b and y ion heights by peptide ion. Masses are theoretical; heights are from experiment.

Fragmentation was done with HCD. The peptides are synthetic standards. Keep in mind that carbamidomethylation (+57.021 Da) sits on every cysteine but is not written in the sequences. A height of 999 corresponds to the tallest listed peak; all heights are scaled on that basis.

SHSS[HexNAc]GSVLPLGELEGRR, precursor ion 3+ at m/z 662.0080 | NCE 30
[225.098] 999 [b2]
[691.891] 310 [y13++]
[312.130] 180 [b3]
[880.463] 180 [y15++]
[513.788] 140 [y9++]
[175.119] 100 [y1]
[663.380] 70 [y12++]
[836.947] 70 [y14++]
[619.864] 50 [y11++]
[194.624] 30 [y3++]
[388.242] 30 [y3]
[315.688] 20 [y5++]
[570.330] 20 [y10++]
[816.432] 20 [y7]

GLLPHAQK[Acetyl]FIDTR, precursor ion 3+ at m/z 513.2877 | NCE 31
[276.167] 999 [y2]
[627.833] 969 [y10++]
[579.307] 729 [y9++]
[1020.547] 420 [y8]
[684.375] 340 [y11++]
[171.113] 240 [b2]
[651.346] 240 [y5]
[504.278] 230 [y4]
[949.510] 170 [y7]
[391.194] 160 [y3]
[821.452] 110 [y6]
[717.404] 80 [b7]
[1157.606] 70 [y9]
[887.510] 60 [b8]
[284.197] 50 [b3]
[175.119] 30 [y1]
[359.206] 20 [b7++]
[1034.578] 20 [b9]
[411.229] 10 [y6++]
[444.259] 10 [b8++]
[589.346] 10 [b6]

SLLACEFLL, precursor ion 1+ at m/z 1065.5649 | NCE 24
[821.386] 999 [b7]
[934.470] 929 [b8]
[674.318] 380 [b6]
[681.328] 200 [y5]
[545.275] 140 [b5]
[385.245] 110 [b4]
[752.365] 110 [y6]
[865.449] 100 [y7]
[314.207] 70 [b3]
[201.123] 20 [b2]
[392.254] 20 [y3]
[521.297] 10 [y4]

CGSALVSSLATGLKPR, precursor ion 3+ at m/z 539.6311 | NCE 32
[742.457] 999 [y7]
[515.306] 988 [y10++]
[671.420] 976 [y6]
[564.840] 965 [y11++]
[570.372] 726 [y5]
[1029.605] 601 [y10]
[305.091] 545 [b3]
[621.382] 488 [y12++]
[218.059] 465 [b2]
[272.172] 375 [y2]
[336.214] 295 [y6++]
[700.417] 295 [y14++]
[371.732] 272 [y7++]
[471.790] 261 [y9++]
[656.901] 261 [y13++]
[942.573] 261 [y9]
[400.267] 238 [y3]
[489.213] 238 [b5]
[728.928] 216 [y15++]
[855.541] 216 [y8]
[376.129] 193 [b4]
[513.351] 193 [y4]
[428.274] 148 [y8++]
[1128.674] 125 [y11]
[588.281] 114 [b6]
[175.119] 91 [y1]
[285.690] 79 [y5++]
[762.345] 68 [b8]
[675.313] 34 [b7]
[257.179] 23 [y4++]
[875.429] 23 [b9]